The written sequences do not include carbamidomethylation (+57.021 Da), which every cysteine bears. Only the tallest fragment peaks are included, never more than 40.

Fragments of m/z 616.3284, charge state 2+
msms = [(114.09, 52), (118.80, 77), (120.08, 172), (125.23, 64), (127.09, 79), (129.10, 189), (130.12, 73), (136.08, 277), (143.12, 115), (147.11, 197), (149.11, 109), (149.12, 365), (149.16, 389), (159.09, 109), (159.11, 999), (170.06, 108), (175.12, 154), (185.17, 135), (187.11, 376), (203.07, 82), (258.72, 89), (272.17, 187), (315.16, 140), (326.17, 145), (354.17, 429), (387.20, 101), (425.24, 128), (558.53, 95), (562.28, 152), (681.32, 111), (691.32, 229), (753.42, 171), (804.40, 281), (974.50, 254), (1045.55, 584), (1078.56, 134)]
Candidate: SVAGILEHMFK [99%]
Modifications: none | Elemental formula: C56H90N14O15S | Mass error: -0.7 ppm | Share of listed intensity explained: 49% | Bonds covered: 7 of 10 | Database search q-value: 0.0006 | Protein's organism: Homo sapiens | Neutral mass: 1230.642 Da
Fragment matches:
| m/z | ion |
|---|---|
| 120.08 | immonium F |
| 129.10 | y1-H2O |
| 147.11 | y1 |
| 159.11 | a2 |
| 187.11 | b2 |
| 315.16 | b4 |
| 562.28 | y4 |
| 691.32 | y5 |
| 804.40 | y6 |
| 974.50 | y8 |
| 1045.55 | y9 |

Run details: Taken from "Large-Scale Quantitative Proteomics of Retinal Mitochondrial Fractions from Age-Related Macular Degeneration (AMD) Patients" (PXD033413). Taxon: Homo sapiens. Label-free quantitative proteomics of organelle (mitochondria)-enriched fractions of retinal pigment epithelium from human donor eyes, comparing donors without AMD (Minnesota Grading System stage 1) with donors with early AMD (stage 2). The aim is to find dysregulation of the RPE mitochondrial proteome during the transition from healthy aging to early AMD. Sample conditions: material: retinal pigment epithelium, organelle-enriched fraction; clinical group: early AMD (Minnesota Grading System stage 2). Protease for the digest: trypsin. The peptides were measured on Orbitrap Fusion Lumos.